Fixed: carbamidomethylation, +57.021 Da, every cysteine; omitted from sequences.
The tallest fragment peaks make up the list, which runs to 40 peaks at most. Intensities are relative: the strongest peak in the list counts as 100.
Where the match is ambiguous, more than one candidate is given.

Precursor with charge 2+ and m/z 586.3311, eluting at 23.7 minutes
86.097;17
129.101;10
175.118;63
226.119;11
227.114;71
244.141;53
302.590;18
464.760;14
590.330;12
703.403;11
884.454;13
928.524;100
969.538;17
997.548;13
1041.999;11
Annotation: 86.10 imm(L/I), 175.12 y1, 226.12 internal PQ, 227.11 b2-NH3, 244.14 b2, 464.76 y8++, 590.33 y5, 703.40 y6, 884.45 b8, 928.52 y8, 997.55 b9
Candidate peptides:
- SRPQISNTIR (confidence 99%)
Chemical formula: C48H86N18O16; Explained intensity: 87%; Backbone bonds with an ion: 5 of 9; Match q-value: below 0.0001; Precursor neutral mass: 1170.648 Da; Order not fixed by the main ion series: S1-R2, P3-Q4, S6-T8

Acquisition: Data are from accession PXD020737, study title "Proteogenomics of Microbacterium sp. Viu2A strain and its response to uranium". Origin (species): Microbacterium sp. Experimental condition: strain: Viu2A. Proteolysis was carried out with trypsin. Instrument for these spectra: Q Exactive HF.